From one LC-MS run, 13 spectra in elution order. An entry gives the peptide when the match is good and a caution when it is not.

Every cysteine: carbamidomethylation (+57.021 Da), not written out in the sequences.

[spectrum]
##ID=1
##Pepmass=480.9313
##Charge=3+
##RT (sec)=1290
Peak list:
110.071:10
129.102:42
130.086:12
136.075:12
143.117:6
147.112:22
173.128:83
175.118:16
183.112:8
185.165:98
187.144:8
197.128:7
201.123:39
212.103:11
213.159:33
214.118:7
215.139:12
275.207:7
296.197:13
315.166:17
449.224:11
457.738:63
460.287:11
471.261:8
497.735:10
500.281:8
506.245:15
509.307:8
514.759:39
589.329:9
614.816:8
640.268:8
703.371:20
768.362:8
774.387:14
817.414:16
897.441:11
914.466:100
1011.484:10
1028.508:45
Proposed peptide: VLTVNPNNENAKK [99%]
Error: -0.8 ppm
What each peak is: {"129.102": "y1-H2O", "130.086": "y1-NH3", "147.112": "y1", "173.128": "internal TV-CO", "183.112": "internal TV-H2O", "185.165": "a2", "187.144": "internal LT-CO", "197.128": "internal LT-H2O", "201.123": "internal TV", "212.103": "internal NP", "213.159": "b2", "214.118": "internal VN", "215.139": "internal LT", "275.207": "y2", "296.197": "b3-H2O", "315.166": "internal TVN", "449.224": "y8-NH3++", "457.738": "y8++", "460.287": "y4", "506.245": "y9-NH3++", "509.307": "b5-H2O", "514.759": "y9++", "589.329": "y5", "614.816": "y11++", "640.268": "internal PNNENA", "703.371": "y6", "817.414": "y7", "897.441": "y8-NH3", "914.466": "y8", "1011.484": "y9-NH3", "1028.508": "y9"}

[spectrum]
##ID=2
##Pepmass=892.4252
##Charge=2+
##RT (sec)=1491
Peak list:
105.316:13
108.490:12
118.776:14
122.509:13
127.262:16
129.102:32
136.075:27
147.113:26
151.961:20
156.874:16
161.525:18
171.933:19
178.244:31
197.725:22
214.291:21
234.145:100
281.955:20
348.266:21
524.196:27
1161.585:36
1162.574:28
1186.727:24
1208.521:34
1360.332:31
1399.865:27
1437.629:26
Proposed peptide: SGSYEVNDRAEQTLSK [90%]
Error: -1.4 ppm
What each peak is: {"129.102": "y1-H2O", "136.075": "Y immonium", "147.113": "y1", "234.145": "y2", "524.196": "b5", "1161.585": "y10", "1208.521": "b11", "1437.629": "b13"}

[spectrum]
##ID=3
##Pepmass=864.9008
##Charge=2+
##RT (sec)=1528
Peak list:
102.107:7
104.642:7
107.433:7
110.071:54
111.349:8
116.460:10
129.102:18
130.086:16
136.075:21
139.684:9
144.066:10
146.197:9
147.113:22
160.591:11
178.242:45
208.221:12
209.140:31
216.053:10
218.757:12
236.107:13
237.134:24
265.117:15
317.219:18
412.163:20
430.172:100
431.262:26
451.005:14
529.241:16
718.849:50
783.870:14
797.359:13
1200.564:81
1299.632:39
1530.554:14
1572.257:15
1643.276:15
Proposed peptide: YEHVNSNYYQNGIK [90%]
Error: -1.9 ppm
What each peak is: {"110.071": "H immonium", "129.102": "y1-H2O", "130.086": "y1-NH3", "136.075": "Y immonium", "147.113": "y1", "209.140": "internal HV-CO", "237.134": "internal HV", "265.117": "a2", "317.219": "y3", "412.163": "b3-H2O", "430.172": "b3", "431.262": "y4", "529.241": "b4", "718.849": "y12++", "1200.564": "y10", "1299.632": "y11"}

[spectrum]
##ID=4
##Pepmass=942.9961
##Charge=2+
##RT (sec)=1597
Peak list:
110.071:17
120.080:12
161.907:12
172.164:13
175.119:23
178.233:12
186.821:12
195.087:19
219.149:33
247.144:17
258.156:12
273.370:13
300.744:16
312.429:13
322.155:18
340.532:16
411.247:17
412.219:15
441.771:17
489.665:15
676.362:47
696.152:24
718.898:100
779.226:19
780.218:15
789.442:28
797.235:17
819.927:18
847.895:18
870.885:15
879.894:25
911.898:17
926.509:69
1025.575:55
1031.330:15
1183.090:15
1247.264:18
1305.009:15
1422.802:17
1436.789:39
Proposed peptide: FVSDPNTVVHLHQHVR [99%]
Error: +1.2 ppm
What each peak is: {"110.071": "H immonium", "120.080": "F immonium", "175.119": "y1", "219.149": "a2", "247.144": "b2", "411.247": "y3", "412.219": "internal PNTV", "676.362": "y5", "718.898": "y12++", "789.442": "y6", "819.927": "y14++", "926.509": "y7", "1025.575": "y8", "1436.789": "y12"}

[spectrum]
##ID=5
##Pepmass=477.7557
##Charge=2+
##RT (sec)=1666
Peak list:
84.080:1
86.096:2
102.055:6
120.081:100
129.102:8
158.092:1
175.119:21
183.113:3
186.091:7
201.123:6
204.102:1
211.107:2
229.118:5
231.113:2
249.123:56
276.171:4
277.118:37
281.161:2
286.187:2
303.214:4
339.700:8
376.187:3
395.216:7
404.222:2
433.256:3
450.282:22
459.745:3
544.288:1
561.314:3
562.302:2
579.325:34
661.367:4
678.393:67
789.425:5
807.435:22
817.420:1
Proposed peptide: FEVEFKR [99%]
Error: -0.2 ppm
What each peak is: {"84.080": "K-NH3 immonium", "102.055": "E immonium", "120.081": "F immonium", "158.092": "y1-NH3", "175.119": "y1", "201.123": "internal EV-CO", "211.107": "internal EV-H2O", "229.118": "internal EV", "249.123": "a2", "276.171": "internal FK", "277.118": "b2", "281.161": "y4-H2O++", "286.187": "y2-NH3", "303.214": "y2", "339.700": "y5++", "376.187": "b3", "395.216": "y6-H2O++", "404.222": "y6++", "433.256": "y3-NH3", "450.282": "y3", "561.314": "y4-H2O", "562.302": "y4-NH3", "579.325": "y4", "661.367": "y5-NH3", "678.393": "y5", "789.425": "y6-H2O", "807.435": "y6"}

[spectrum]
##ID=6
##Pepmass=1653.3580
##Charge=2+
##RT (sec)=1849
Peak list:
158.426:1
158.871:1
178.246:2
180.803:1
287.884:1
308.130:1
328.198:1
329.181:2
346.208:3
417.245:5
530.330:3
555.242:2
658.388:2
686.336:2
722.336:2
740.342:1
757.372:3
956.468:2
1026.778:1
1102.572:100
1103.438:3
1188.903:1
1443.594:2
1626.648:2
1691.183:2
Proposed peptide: FLQQVPYPEVYDAELPFVRNLEQALAQK [60%]
What each peak is: {"328.198": "y3-H2O", "329.181": "y3-NH3", "346.208": "y3", "530.330": "y5", "658.388": "y6", "1102.572": "b9"}

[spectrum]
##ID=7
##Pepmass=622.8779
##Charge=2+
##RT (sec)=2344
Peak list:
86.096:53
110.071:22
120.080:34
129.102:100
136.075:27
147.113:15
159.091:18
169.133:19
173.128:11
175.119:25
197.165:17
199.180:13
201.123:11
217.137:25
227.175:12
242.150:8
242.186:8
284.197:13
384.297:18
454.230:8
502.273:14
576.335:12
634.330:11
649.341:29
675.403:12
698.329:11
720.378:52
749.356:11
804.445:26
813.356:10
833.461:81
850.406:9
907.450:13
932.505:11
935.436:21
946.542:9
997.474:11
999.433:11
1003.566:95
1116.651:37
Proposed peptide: KLGILAFGNVGR [99%]
Error: +0.9 ppm
What each peak is: {"86.096": "L/I immonium", "120.080": "F immonium", "175.119": "y1", "199.180": "internal IL-CO", "227.175": "internal IL", "242.186": "b2", "284.197": "internal LGI", "502.273": "y5", "649.341": "y6", "720.378": "y7", "833.461": "y8", "946.542": "y9", "1003.566": "y10", "1116.651": "y11"}
Probably mixed in: LSLQEVATGVTK/2 at m/z 623.36, with y1 147.113, b2 201.123, y6 576.335, y7 675.403, y8 804.445, y9 932.505

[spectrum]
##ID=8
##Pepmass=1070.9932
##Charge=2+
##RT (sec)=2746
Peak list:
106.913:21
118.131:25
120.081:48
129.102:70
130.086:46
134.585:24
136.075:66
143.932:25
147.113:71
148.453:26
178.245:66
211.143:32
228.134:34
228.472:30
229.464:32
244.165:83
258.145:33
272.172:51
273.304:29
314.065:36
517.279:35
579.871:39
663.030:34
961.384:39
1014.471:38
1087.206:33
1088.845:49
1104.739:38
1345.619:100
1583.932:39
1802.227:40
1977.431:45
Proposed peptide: IGSFYNNPSFGYGGYCLPK [90%]
Error: -0.3 ppm
What each peak is: {"120.081": "F immonium", "129.102": "y1-H2O", "130.086": "y1-NH3", "136.075": "Y immonium", "147.113": "y1", "244.165": "y2", "258.145": "b3", "517.279": "y4", "1014.471": "y9", "1345.619": "y12"}

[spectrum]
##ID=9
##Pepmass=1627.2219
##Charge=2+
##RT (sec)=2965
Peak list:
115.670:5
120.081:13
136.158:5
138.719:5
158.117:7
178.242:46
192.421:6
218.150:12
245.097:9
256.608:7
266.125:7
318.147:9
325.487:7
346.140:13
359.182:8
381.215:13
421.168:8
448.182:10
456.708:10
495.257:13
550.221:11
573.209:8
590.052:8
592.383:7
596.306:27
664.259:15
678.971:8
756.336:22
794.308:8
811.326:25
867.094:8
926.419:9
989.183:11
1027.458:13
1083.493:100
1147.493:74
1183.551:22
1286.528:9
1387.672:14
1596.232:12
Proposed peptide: DTFGENFIGVGIHQFNQSDPM(ox)FCTNYAK [90%]
Error: +0.4 ppm
What each peak is: {"120.081": "F immonium", "218.150": "y2", "245.097": "internal PM(ox)", "266.125": "internal HQ", "346.140": "b3-H2O", "381.215": "y3", "421.168": "b4", "448.182": "internal FGEN", "495.257": "y4", "550.221": "b5", "596.306": "y5", "664.259": "b6", "756.336": "y6", "794.308": "b7-NH3", "811.326": "b7", "1083.493": "y9-CH4SO", "1147.493": "y9", "1387.672": "b13"}

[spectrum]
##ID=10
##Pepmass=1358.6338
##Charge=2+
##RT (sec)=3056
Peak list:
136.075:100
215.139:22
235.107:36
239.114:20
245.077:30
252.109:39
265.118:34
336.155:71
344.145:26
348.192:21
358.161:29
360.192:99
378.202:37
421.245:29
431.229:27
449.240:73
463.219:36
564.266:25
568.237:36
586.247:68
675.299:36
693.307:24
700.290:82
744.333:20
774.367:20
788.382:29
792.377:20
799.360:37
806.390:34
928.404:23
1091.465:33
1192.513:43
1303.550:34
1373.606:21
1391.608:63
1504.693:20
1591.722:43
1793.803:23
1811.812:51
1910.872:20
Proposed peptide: LTYALDEVGYSIAQTYEVNHTEEA [99%]
Error: -0.8 ppm
What each peak is: {"136.075": "Y immonium", "215.139": "b2", "235.107": "internal YA", "239.114": "internal HT", "245.077": "internal DE", "252.109": "internal NH", "265.118": "internal TY", "336.155": "internal TYA", "344.145": "internal DEV", "348.192": "internal YAL", "358.161": "internal LDE", "360.192": "b3-H2O", "378.202": "b3", "421.245": "a4", "431.229": "b4-H2O", "449.240": "b4", "463.219": "internal YALD", "568.237": "y5-H2O", "586.247": "y5", "700.290": "y6", "744.333": "y13-NH3++", "788.382": "b7-H2O", "799.360": "y7", "806.390": "b7", "928.404": "y8", "1091.465": "y9", "1192.513": "y10", "1303.550": "y11-NH3", "1373.606": "y12-H2O", "1391.608": "y12", "1504.693": "y13", "1591.722": "y14", "1793.803": "y16-H2O", "1811.812": "y16", "1910.872": "y17"}

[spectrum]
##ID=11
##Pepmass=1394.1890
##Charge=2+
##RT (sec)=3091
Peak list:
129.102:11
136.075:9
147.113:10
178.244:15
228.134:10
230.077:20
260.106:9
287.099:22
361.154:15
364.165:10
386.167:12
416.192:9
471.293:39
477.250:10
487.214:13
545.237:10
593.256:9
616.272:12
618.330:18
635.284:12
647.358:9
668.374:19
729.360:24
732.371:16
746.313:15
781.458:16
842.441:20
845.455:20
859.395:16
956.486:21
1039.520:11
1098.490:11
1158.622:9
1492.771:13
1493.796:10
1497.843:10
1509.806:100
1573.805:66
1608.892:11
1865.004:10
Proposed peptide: NDGVTMQIGQAVPGFNEALLNM(ox)PVGAK [99%]
Error: -3.5 ppm
What each peak is: {"129.102": "y1-H2O", "147.113": "y1", "228.134": "internal LN", "230.077": "b2", "260.106": "internal MQ", "287.099": "b3", "361.154": "internal TMQ", "386.167": "b4", "416.192": "internal PGFN", "471.293": "y5", "487.214": "b5", "545.237": "internal PGFNE", "616.272": "internal PGFNEA", "618.330": "y6", "668.374": "y7-CH4SO", "732.371": "y7", "746.313": "b7", "781.458": "y8-CH4SO", "845.455": "y8", "859.395": "b8", "956.486": "y19-NH3++", "1098.490": "b11-NH3", "1158.622": "y11", "1509.806": "y15-CH4SO", "1573.805": "y15"}

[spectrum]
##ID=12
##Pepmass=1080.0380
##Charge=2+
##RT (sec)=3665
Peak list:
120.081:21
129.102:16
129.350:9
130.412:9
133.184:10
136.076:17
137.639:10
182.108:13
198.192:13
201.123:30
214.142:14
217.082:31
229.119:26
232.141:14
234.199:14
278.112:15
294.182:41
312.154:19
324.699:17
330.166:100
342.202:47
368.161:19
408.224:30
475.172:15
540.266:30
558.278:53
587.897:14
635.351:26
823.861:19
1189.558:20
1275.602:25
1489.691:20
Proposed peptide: TDLLDIVNSGYGEFNLNFK [90%]
Error: +1.5 ppm
What each peak is: {"120.081": "F immonium", "129.102": "y1-H2O", "136.076": "Y immonium", "201.123": "internal DL-CO", "217.082": "b2", "229.119": "internal DL", "278.112": "internal GYG", "294.182": "y2", "312.154": "b3-H2O", "330.166": "b3", "342.202": "internal DLL", "408.224": "y3", "540.266": "b5-H2O", "558.278": "b5", "635.351": "y5", "1275.602": "y11"}

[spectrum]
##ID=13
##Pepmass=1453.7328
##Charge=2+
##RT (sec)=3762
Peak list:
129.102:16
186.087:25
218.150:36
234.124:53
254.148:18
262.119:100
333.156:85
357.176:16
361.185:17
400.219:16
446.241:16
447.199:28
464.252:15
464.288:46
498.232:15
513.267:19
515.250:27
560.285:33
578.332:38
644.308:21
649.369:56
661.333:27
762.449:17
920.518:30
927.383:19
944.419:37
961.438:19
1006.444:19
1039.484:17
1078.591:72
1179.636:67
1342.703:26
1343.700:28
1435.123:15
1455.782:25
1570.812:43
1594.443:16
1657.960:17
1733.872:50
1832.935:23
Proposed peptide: NFANLTGNELVYDLYTGTGTIANFVAK [99%]
Error: +0.4 ppm
What each peak is: {"129.102": "y1-H2O", "186.087": "internal AN", "218.150": "y2", "234.124": "a2", "262.119": "b2", "333.156": "b3", "357.176": "internal NEL", "361.185": "internal NFV", "400.219": "internal ANLT", "446.241": "internal FANL", "447.199": "b4", "464.288": "y4", "560.285": "b5", "578.332": "y5", "644.308": "b6-NH3", "649.369": "y6", "661.333": "b6", "762.449": "y7", "920.518": "y9", "944.419": "b9-NH3", "961.438": "b9", "1078.591": "y11", "1179.636": "y12", "1342.703": "y13", "1343.700": "y13 13C", "1455.782": "y14", "1570.812": "y15", "1733.872": "y16", "1832.935": "y17"}

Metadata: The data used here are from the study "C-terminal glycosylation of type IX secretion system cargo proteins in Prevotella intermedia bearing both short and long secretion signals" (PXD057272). The biological source of the sample is Prevotella intermedia ATCC 25611 = DSM 20706. Recorded for this sample: strain: ATCC 25611; medium: brain-heart infusion and tryptic soy broth with hemin, vitamin K and cysteine; time: 24 h growth. Protein cleavage by trypsin. Acquisition was done on Orbitrap Fusion Lumos.